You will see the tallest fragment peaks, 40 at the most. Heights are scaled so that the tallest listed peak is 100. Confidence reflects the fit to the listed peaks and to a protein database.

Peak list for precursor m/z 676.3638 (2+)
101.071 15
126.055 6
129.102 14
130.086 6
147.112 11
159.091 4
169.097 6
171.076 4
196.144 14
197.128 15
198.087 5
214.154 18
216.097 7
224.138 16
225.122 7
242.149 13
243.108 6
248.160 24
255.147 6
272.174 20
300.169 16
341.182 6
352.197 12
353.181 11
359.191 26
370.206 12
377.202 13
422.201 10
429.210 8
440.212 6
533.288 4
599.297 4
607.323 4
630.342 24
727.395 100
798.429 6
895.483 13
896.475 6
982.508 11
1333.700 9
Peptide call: QLQSPAPPPSTTK (confident)
Formula: C59H98N16O20; Precursor mass error: -0.9 ppm; Share of listed intensity explained: 66%; Bond coverage: 9 of 12; From protein: Lipid-binding protein (DASC09_013650, A0AAV5QI27); Peptide ends: one end was not made by the enzyme; Order taken from the database: Q1-L2, P9-T11
Peak labels:
  147.112 y1
  248.160 y2
  533.288 y5
  630.342 y6
  727.395 y7
  798.429 y8
  895.483 y9
  982.508 y10
  242.149 b2
  370.206 b3
  129.102 y1-H2O
  130.086 y1-NH3
  224.138 b2-H2O
  225.122 b2-NH3
  352.197 b3-H2O
  353.181 b3-NH3
  440.212 b4-NH3
  101.071 a1
  214.154 a2
  169.097 PA internal
  198.087 QS-H2O internal
  216.097 QS internal

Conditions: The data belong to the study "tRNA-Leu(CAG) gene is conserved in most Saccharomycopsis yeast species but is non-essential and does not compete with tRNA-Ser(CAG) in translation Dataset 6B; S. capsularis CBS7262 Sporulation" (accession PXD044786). Source species: Saccharomycopsis capsularis. Sample conditions: strain: CBS7262; material: cells; treatment: sporulation conditions; medium: YM agar; time: 24 days at 25°C. Digestion protease: trypsin. Instrument | Q Exactive. The peak lists were processed by MaxQuant, which moves fragments of known charge to their 1+ m/z.